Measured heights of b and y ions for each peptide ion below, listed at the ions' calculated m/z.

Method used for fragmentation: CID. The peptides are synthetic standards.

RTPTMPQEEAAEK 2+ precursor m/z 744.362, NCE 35
#1 <peak mz="258.156" i="21"/> b2
#2 <peak mz="276.155" i="12"/> y2
#3 <peak mz="342.679" i="1"/> b6++
#4 <peak mz="347.193" i="16"/> y3
#5 <peak mz="355.209" i="6"/> b3
#6 <peak mz="406.708" i="1"/> b7++
#7 <peak mz="418.230" i="39"/> y4
#8 <peak mz="456.257" i="10"/> b4
#9 <peak mz="471.229" i="5"/> b8++
#10 <peak mz="535.750" i="21"/> b9++
#11 <peak mz="547.272" i="24"/> y5
#12 <peak mz="567.261" i="1"/> y10++
#13 <peak mz="571.269" i="38"/> b10++
#14 <peak mz="587.297" i="100"/> b5
#15 <peak mz="606.788" i="12"/> b11++
#16 <peak mz="615.787" i="5"/> y11++
#17 <peak mz="666.311" i="3"/> y12++
#18 <peak mz="671.309" i="12"/> b12++
#19 <peak mz="676.315" i="9"/> y6
#20 <peak mz="684.350" i="3"/> b6
#21 <peak mz="804.373" i="2"/> y7
#22 <peak mz="812.408" i="25"/> b7
#23 <peak mz="901.426" i="76"/> y8
#24 <peak mz="941.451" i="54"/> b8
#25 <peak mz="1032.467" i="10"/> y9
#26 <peak mz="1070.494" i="66"/> b9
#27 <peak mz="1133.514" i="2"/> y10
#28 <peak mz="1141.531" i="46"/> b10
#29 <peak mz="1212.568" i="76"/> b11
#30 <peak mz="1230.567" i="18"/> y11
#31 <peak mz="1331.615" i="13"/> y12
#32 <peak mz="1341.610" i="72"/> b12

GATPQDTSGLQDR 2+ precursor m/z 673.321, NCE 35
#1 <peak mz="230.114" i="1"/> b3
#2 <peak mz="290.146" i="1"/> y2
#3 <peak mz="327.166" i="1"/> b4
#4 <peak mz="338.175" i="1"/> y6++
#5 <peak mz="418.204" i="3"/> y3
#6 <peak mz="446.212" i="1"/> y8++
#7 <peak mz="455.225" i="1"/> b5
#8 <peak mz="510.241" i="1"/> y9++
#9 <peak mz="531.289" i="1"/> y4
#10 <peak mz="558.768" i="100"/> y10++
#11 <peak mz="570.252" i="2"/> b6
#12 <peak mz="588.310" i="7"/> y5
#13 <peak mz="609.291" i="21"/> y11++
#14 <peak mz="644.810" i="2"/> y12++
#15 <peak mz="758.332" i="2"/> b8
#16 <peak mz="776.390" i="6"/> y7
#17 <peak mz="815.353" i="1"/> b9
#18 <peak mz="891.417" i="5"/> y8
#19 <peak mz="928.437" i="2"/> b10
#20 <peak mz="1019.475" i="1"/> y9
#21 <peak mz="1056.496" i="2"/> b11
#22 <peak mz="1116.528" i="7"/> y10
#23 <peak mz="1171.523" i="1"/> b12
#24 <peak mz="1217.576" i="1"/> y11

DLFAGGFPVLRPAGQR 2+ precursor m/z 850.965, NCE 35
#1 <peak mz="303.178" i="10"/> y2
#2 <peak mz="360.199" i="7"/> y3
#3 <peak mz="376.187" i="10"/> b3
#4 <peak mz="431.236" i="6"/> y4
#5 <peak mz="447.224" i="4"/> b4
#6 <peak mz="504.245" i="3"/> b5
#7 <peak mz="528.289" i="100"/> y5
#8 <peak mz="561.267" i="13"/> b6
#9 <peak mz="587.324" i="2"/> b11++
#10 <peak mz="599.346" i="17"/> y11++
#11 <peak mz="627.857" i="20"/> y12++
#12 <peak mz="663.375" i="25"/> y13++
#13 <peak mz="671.369" i="2"/> b13++
#14 <peak mz="684.390" i="6"/> y6
#15 <peak mz="708.335" i="15"/> b7
#16 <peak mz="736.910" i="26"/> y14++
#17 <peak mz="797.474" i="20"/> y7
#18 <peak mz="896.542" i="3"/> y8
#19 <peak mz="904.456" i="4"/> b9
#20 <peak mz="993.595" i="23"/> y9
#21 <peak mz="1017.540" i="6"/> b10
#22 <peak mz="1140.664" i="3"/> y10
#23 <peak mz="1173.641" i="49"/> b11
#24 <peak mz="1197.685" i="3"/> y11
#25 <peak mz="1254.707" i="7"/> y12
#26 <peak mz="1270.694" i="2"/> b12
#27 <peak mz="1325.744" i="4"/> y13
#28 <peak mz="1341.731" i="5"/> b13
#29 <peak mz="1398.753" i="5"/> b14
#30 <peak mz="1472.812" i="1"/> y14
#31 <peak mz="1526.811" i="34"/> b15
#32 <peak mz="1585.896" i="1"/> y15

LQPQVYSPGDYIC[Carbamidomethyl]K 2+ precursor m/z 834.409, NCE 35
#1 <peak mz="242.150" i="6"/> b2
#2 <peak mz="307.143" i="6"/> y2
#3 <peak mz="339.203" i="1"/> b3
#4 <peak mz="420.228" i="3"/> y3
#5 <peak mz="467.261" i="2"/> b4
#6 <peak mz="470.216" i="1"/> y8++
#7 <peak mz="566.330" i="24"/> b5
#8 <peak mz="583.291" i="14"/> y4
#9 <peak mz="601.282" i="1"/> y10++
#10 <peak mz="665.311" i="2"/> y11++
#11 <peak mz="698.318" i="2"/> y5
#12 <peak mz="729.393" i="37"/> b6
#13 <peak mz="755.339" i="2"/> y6
#14 <peak mz="777.867" i="5"/> y13++
#15 <peak mz="816.425" i="32"/> b7
#16 <peak mz="852.392" i="61"/> y7
#17 <peak mz="913.478" i="1"/> b8
#18 <peak mz="939.424" i="62"/> y8
#19 <peak mz="970.499" i="1"/> b9
#20 <peak mz="1085.526" i="7"/> b10
#21 <peak mz="1102.487" i="77"/> y9
#22 <peak mz="1201.556" i="28"/> y10
#23 <peak mz="1248.589" i="2"/> b11
#24 <peak mz="1329.614" i="2"/> y11
#25 <peak mz="1361.674" i="6"/> b12
#26 <peak mz="1426.667" i="100"/> y12
#27 <peak mz="1521.704" i="2"/> b13

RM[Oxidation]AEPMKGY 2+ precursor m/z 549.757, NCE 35
#1 <peak mz="182.081" i="7"/> y1
#2 <peak mz="239.103" i="13"/> y2
#3 <peak mz="298.149" i="1"/> y5++
#4 <peak mz="301.142" i="1"/> b5++
#5 <peak mz="367.198" i="32"/> y3
#6 <peak mz="430.710" i="13"/> b7++
#7 <peak mz="459.220" i="63"/> b8++
#8 <peak mz="471.707" i="4"/> y8++
#9 <peak mz="498.238" i="1"/> y4
#10 <peak mz="504.223" i="3"/> b4
#11 <peak mz="595.291" i="1"/> y5
#12 <peak mz="601.276" i="1"/> b5
#13 <peak mz="732.317" i="100"/> b6
#14 <peak mz="795.371" i="1"/> y7
#15 <peak mz="860.412" i="23"/> b7
#16 <peak mz="917.433" i="3"/> b8
#17 <peak mz="942.406" i="2"/> y8